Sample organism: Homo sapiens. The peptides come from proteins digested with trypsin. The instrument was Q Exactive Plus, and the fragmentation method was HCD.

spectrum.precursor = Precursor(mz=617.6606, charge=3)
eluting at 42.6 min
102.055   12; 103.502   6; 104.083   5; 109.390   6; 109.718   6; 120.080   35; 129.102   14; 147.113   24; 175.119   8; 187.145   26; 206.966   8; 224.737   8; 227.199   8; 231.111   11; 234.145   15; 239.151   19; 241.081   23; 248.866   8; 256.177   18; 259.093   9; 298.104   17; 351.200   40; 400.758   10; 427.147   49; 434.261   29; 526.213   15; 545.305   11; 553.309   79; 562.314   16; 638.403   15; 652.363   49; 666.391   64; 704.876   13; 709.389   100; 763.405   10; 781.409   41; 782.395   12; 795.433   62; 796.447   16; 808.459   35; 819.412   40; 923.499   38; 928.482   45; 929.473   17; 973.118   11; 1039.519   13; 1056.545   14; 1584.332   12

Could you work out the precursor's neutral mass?
1849.960 Da, from (m/z − 1.00728) × 3.

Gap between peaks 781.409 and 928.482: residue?
The two peaks differ by 147.073; this matches phenylalanine (F), residue mass 147.068.

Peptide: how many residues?
The peptide has 16 residues.

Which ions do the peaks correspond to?
y1 147.113, y3 351.200, y6 652.363, y7 781.409, y8 928.482, y9 1056.545, b2 256.177, b5 553.309, b6 666.391, b7 795.433, b8 923.499, y1-H2O 129.102, y7-H2O 763.405, y9-NH3 1039.519, b2-NH3 239.151, b2-NH3(2+) 120.080, a6 638.403, imm. E 102.055

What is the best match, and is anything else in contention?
{"VRPAELEQFESTIGFK": 0.99}

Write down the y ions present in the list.
y1, y3, y6, y7, y8 and y9.

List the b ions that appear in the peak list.
b2, b5, b6, b7 and b8.

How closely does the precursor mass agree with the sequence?
The theoretical m/z is 617.6597, which gives an error of +1.4 ppm.

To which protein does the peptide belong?
Band 4.1-like protein 2 (EPB41L2, O43491), residues 459 to 474.